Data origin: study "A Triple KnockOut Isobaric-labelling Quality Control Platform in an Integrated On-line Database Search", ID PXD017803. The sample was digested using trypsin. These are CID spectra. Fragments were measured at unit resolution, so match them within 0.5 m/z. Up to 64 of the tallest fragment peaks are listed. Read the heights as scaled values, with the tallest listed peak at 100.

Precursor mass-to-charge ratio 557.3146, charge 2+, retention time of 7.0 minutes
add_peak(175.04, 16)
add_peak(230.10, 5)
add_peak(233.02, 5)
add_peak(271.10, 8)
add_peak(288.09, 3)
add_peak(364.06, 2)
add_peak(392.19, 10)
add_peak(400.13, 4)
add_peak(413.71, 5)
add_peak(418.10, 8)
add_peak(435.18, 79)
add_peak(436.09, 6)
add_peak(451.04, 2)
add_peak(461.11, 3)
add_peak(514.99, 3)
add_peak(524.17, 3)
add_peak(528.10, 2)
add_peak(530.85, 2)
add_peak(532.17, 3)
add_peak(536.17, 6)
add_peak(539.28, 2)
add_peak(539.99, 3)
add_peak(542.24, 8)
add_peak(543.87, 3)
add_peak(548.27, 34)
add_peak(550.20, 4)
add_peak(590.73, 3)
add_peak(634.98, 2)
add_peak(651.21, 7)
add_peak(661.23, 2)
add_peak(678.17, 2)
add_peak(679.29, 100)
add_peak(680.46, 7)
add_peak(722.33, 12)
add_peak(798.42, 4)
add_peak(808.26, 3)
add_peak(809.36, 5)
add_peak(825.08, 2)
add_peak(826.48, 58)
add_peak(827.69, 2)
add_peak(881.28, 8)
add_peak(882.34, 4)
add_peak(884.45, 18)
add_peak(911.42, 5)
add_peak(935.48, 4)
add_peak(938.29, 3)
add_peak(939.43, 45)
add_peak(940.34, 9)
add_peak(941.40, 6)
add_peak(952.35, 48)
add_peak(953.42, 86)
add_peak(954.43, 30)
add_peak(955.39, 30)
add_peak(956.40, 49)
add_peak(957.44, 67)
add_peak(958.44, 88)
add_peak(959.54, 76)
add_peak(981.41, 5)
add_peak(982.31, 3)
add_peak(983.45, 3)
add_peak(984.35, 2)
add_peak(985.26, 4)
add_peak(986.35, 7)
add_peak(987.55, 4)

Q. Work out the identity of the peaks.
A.
y(1)+ +R 175.04
y(2)+ +L 288.09
y(3)+ +F 435.18
y(6)+ +SAE 722.33
b(1)+ +[iTRAQ8plex]-S 392.19
b(3)+ +SA 550.20
b(4)+ +E 679.29
b(5)+ +F 826.48
b(6)+ +L 939.43
y(2)-NH3+ 271.10
y(3)-NH3+ 418.10
b(2)-H2O+ 461.11
b(3)-H2O+ 532.17
b(4)-H2O+ 661.23
b(5)-H2O+ 808.26
a(6)+ 911.42
precursor-H2O++ 548.27
y(3)+ M+1 436.09
b(4)+ M+1 680.46
b(6)+ M+1 940.34

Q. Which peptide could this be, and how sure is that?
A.
* [iTRAQ8plex]-SSAEFLR (0.99)

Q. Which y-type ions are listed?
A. y1, y2, y3 and y6.

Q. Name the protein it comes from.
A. Uncharacterized protein YLR257W (YLR257W, Q06146), residues 229 to 235.

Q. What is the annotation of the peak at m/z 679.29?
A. The ion b(4)+ gives the peak at m/z 679.29; it corresponds to the first 4 residues (SSAE), charge 1+.

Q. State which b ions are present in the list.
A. b1, b3, b4, b5 and b6.